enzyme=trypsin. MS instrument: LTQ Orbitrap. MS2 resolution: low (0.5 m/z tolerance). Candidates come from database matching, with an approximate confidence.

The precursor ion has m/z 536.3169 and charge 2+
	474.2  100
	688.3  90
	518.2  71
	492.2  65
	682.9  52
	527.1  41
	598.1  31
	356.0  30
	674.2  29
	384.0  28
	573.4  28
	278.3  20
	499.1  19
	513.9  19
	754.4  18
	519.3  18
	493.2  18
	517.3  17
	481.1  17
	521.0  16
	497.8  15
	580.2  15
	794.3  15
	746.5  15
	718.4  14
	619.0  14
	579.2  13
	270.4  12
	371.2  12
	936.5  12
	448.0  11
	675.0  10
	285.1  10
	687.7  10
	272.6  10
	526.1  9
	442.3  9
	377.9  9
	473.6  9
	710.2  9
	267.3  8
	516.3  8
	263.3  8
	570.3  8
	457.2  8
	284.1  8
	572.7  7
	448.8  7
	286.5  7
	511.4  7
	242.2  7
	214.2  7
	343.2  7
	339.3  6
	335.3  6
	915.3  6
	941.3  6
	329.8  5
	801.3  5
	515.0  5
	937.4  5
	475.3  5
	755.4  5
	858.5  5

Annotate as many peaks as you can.
y2 (278.3); y4 (474.2); y5 (573.4); y6 (688.3); y7 (801.3); y8 (858.5); y9 (915.3); b3 (214.2); b5 (384.0); b6 (499.1); b7 (598.1); b9 (794.3); y4-NH3 (457.2); b6-H2O (481.1); b7-H2O (580.2); a7 (570.3); parent-H2O²⁺ (527.1); y4 13C (475.3)

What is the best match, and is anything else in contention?
VGGGIDVPVPR(+6.02), probability 99%